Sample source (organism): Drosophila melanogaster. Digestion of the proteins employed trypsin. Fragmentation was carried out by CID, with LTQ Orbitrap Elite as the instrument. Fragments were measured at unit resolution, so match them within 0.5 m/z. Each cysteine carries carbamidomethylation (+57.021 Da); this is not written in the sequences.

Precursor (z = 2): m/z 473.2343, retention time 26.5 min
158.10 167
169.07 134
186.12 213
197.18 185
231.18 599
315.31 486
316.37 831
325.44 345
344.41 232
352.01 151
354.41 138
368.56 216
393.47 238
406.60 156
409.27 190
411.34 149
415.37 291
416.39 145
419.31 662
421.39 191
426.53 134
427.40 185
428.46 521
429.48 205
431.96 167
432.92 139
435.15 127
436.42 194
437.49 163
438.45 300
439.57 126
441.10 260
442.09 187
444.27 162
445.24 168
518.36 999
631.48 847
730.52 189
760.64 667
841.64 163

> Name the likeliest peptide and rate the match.
NAELVEDR - 0.99

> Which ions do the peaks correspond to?
a2 or y1-NH3: 158.10
b2-NH3: 169.07
b2: 186.12
b3: 315.31
y5(2+): 316.37
b4-NH3: 411.34
y3: 419.31
b4: 428.46
b4+i: 429.48
y4: 518.36
y5: 631.48
y6: 760.64

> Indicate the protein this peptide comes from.
Tequila, isoform G (teq, Q9VSU2), residues 2666 to 2673.

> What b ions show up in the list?
b2, b3 and b4.